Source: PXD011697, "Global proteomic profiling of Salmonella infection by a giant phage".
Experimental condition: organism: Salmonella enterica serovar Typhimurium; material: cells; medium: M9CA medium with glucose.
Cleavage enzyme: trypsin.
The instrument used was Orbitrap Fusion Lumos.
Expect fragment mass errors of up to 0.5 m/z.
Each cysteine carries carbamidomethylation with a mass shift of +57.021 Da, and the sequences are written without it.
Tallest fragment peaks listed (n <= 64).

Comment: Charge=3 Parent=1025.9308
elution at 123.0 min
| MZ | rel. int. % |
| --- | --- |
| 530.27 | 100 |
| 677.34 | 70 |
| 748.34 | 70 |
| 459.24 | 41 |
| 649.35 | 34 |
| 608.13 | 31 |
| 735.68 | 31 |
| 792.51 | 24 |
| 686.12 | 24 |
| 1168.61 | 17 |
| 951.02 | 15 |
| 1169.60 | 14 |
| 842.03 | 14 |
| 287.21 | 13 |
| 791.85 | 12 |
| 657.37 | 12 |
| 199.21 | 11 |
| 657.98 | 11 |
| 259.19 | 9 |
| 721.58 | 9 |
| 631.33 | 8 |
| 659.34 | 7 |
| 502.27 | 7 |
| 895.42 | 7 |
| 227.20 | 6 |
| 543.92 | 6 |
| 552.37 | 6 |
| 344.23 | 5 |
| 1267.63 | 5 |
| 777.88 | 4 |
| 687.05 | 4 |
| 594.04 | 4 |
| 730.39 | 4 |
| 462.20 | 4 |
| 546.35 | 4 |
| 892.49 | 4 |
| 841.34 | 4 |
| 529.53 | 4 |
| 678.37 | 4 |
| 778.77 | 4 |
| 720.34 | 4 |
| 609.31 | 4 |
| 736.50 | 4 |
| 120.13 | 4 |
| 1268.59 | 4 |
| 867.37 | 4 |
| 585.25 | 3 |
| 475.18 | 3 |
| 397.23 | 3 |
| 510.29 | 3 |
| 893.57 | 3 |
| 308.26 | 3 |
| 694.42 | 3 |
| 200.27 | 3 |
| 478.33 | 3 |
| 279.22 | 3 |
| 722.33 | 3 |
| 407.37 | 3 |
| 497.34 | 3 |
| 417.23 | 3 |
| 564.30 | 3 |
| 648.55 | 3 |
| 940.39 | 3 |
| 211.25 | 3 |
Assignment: IIPPLVASIVDGHQVGVIVPVAELLAAQEK
ID confidence: 0.90
Competing matches: none close
Molecular formula: C142H239N35O40; Calculated mass: 3074.7744 Da; Share of listed intensity explained: 16%; Bonds covered: 8 of 29; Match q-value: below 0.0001; Stretches of unproven order: P3-G12, Q14-I18, P20-L24, A27-K30
Identified fragments: 475.18: y4 | 546.35: y5 | 659.34: y6 | 1168.61: y11 | 1267.63: y12 | 951.02: y18++ | 227.20: b2 | 657.37: b13++ | 259.19: y2-NH3 | 199.21: a2 | 791.85: y23+++ or b8 | 1169.60: y11 isotope | 1268.59: y12 isotope